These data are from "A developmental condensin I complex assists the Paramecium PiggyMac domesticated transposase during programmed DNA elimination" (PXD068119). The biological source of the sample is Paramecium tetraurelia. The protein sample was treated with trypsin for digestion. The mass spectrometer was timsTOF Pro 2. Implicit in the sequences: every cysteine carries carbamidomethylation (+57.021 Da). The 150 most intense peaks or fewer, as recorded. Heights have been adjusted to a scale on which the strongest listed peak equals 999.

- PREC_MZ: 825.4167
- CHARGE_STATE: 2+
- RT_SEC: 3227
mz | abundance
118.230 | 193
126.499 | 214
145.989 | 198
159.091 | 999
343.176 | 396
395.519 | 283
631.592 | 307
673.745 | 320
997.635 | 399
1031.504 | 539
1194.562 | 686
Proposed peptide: VGWLYGQQLSQQDK, possible, 60%
Observed mass: 1648.819 Da
Assigned peaks: 1031.504 y9+; 1194.562 y10+; 343.176 b3+; 159.091 immonium W